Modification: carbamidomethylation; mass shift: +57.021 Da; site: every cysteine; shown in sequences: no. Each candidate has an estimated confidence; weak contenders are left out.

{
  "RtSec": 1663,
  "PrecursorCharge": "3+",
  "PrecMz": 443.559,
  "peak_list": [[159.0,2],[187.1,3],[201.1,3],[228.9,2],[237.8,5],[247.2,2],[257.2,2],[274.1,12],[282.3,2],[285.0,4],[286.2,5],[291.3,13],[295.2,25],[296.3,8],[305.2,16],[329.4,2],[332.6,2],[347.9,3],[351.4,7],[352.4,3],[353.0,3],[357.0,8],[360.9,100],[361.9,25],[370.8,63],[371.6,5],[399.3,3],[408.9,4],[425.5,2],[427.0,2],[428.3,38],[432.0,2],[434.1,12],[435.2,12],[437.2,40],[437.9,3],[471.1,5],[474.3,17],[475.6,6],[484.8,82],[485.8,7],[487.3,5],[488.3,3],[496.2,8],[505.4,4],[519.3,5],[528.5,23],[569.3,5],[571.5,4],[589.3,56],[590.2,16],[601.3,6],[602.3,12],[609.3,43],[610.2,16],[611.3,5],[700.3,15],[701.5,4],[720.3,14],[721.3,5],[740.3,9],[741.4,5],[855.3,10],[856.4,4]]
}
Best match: AHADTLMDLSVR, 60% / AHADTIMDLSVR, 35%
The I/L forms fit the peaks equally well.
Observed mass: 1327.655 Da
What each peak is under the best match: 274.1 -> y2 +VR; 474.3 -> y4 +LS; 589.3 -> y5 +D; 295.2 -> y5 2+; 720.3 -> y6 +M; 360.9 -> y6 2+; 496.2 -> b5; 609.3 -> b6 +L; 305.2 -> b6 2+; 740.3 -> b7 +M; 370.8 -> b7 2+; 855.3 -> b8 +D; 428.3 -> b8 2+; 484.8 -> b9 2+ +L; 528.5 -> b10 2+ +S; 437.2 -> prec-H2O 3+; 590.2 -> y5 isotope; 610.2 -> b6 isotope; 721.3 -> y6 isotope; 741.4 -> b7 isotope; 856.4 -> b8 isotope

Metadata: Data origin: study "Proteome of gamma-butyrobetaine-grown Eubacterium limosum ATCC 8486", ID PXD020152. The sample was prepared from Eubacterium limosum. Conditions of this sample: strain: ATCC 8486; genome: CP019962.1; material: cells; treatment: gamma-butyrobetaine as growth substrate; dose: 50 mM; medium: defined anaerobic low salt medium. Proteins were proteolysed with trypsin. Mass spectrometer used: Orbitrap Fusion. Expect fragment mass errors of up to 0.5 m/z.